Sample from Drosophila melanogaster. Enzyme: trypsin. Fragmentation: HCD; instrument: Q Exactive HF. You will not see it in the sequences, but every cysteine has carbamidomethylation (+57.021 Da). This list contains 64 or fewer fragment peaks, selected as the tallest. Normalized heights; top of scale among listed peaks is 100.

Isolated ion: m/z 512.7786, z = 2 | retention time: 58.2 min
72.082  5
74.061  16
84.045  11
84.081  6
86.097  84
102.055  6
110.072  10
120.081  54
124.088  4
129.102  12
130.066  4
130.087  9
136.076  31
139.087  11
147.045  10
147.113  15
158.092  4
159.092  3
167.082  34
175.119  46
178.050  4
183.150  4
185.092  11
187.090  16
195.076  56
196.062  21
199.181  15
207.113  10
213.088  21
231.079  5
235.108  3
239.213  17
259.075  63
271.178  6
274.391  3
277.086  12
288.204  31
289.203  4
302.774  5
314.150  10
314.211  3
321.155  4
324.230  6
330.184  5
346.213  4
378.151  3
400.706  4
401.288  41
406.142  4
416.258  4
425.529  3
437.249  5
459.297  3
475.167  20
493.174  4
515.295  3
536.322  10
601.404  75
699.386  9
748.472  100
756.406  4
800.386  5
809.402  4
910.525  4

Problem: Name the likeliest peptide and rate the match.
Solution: EM[+15.9949]FSLLLR (prob. 0.99)

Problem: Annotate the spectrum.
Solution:
  84.045 immonium E-H2O
  86.097 immonium L/I
  102.055 a1
  120.081 immonium F
  158.092 y1-NH3
  175.119 y1
  207.113 int(FS-CO)
  213.088 b2-CH4SO
  235.108 int(FS)
  259.075 b2-H2O
  271.178 y2-NH3
  277.086 b2
  288.204 y2
  314.211 int(SLL)
  401.288 y3
  406.142 b3-H2O
  493.174 b4-H2O
  601.404 y5
  748.472 y6

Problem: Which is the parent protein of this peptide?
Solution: Ryanodine receptor (RyR, Q24498), residues 2186 to 2193.

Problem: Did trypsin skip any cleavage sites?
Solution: Zero.

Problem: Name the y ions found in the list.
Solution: y1, y2, y3, y5 and y6.

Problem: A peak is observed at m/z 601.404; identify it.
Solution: That peak, m/z 601.404, is y5: the last 5 residues (SLLLR), charge 1+.